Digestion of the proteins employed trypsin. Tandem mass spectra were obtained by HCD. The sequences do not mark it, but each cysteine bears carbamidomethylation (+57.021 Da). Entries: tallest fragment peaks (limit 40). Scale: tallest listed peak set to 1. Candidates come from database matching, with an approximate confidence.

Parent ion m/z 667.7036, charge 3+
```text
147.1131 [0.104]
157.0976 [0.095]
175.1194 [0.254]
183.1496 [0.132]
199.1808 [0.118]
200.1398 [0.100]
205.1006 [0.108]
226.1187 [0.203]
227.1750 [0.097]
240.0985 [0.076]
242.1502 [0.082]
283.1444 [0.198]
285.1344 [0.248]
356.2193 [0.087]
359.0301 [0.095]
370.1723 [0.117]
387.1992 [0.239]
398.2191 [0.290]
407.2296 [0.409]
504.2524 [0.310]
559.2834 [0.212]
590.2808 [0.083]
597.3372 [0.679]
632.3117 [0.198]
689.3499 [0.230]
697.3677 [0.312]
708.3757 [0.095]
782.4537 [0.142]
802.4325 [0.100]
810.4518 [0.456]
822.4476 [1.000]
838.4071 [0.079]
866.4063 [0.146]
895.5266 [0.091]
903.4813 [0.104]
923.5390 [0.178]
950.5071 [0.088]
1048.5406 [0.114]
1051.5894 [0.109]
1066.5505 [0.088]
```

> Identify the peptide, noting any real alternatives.
#1 FHLIADLLQQPQPLPDR, 99%

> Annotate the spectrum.
y1	175.1194
internal LI-CO	199.1808
internal QP	226.1187
internal LI	227.1750
internal LQ	242.1502
b2	285.1344
y3-NH3	370.1723
y3	387.1992
b3	398.2191
y5	597.3372
b6	697.3677
a7	782.4537
b7	810.4518
y7	822.4476
b8	923.5390
y8	950.5071
b9	1051.5894

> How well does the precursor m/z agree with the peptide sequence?
The error is +2.3 ppm, given a calculated m/z of 667.7021.

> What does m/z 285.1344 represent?
The ion b2 accounts for m/z 285.1344: the first 2 residues (FH), charge 1+.